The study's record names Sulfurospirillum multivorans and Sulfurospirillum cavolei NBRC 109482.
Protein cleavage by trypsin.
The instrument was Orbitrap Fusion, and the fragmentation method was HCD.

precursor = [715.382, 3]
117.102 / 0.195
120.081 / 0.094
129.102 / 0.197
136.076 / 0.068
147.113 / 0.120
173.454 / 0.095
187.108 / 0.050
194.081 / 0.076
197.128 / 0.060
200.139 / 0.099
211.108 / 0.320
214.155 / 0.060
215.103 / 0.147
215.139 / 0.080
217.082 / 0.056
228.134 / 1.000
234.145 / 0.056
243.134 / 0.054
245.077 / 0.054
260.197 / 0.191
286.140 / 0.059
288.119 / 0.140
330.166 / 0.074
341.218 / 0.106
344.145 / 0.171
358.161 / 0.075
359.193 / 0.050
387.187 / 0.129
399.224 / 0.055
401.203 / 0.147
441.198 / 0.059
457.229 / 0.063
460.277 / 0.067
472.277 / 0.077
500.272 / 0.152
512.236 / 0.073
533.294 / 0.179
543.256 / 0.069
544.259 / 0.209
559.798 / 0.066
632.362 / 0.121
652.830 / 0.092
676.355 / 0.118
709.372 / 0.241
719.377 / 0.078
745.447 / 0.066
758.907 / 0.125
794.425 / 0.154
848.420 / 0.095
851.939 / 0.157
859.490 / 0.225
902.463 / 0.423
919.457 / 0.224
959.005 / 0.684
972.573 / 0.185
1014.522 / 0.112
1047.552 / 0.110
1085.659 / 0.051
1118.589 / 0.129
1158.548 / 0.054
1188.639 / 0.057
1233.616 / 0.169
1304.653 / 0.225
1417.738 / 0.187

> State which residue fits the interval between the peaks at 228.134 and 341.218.
Spacing 113.084 -> leucine or isoleucine (L/I), residue mass 113.084.

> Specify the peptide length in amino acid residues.
Peptide length = 20 residues.

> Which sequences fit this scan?
VQLTDAVLADAKAEMQAELK (0.99)

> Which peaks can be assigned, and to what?
228.13 [b2], 959.01 [y18(2+)], 902.46 [y17(2+)], 211.11 [b2-NH3], 709.37 [y13(2+)], 1304.65 [y12], 919.46 [y8], 129.10 [y1-H2O], 260.20 [y2], 1417.74 [y13], 1233.62 [y11], 851.94 [y16(2+)], 794.43 [y15(2+)], 401.20 [internal LTDA], 288.12 [internal TDA], 387.19 [internal TDAV], 1118.59 [y10], 758.91 [y14(2+)], 147.11 [y1], 1014.52 [y19-NH3(2+)], 1047.55 [y9], 341.22 [b3], 200.14 [a2], 848.42 [y7], 652.83 [y12(2+)], 215.14 [internal LT], 719.38 [y6], 330.17 [internal LTD], 460.28 [y4], 559.80 [y10(2+)], 197.13 [internal LT-H2O], 286.14 [internal DAV], 217.08 [internal TD], 399.22 [internal DAVL], 243.13 [internal EL]

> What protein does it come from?
Elongation factor Ts (tsf, A0AA86DXB7, Sulfurospirillum multivorans), residues 245 to 264.

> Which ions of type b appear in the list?
b2 and b3.

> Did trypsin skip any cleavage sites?
1 missed, following K12.

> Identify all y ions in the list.
y1, y2, y4, y6, y7, y8, y9, y10, y11, y12, y13, y14, y15, y16, y17 and y18.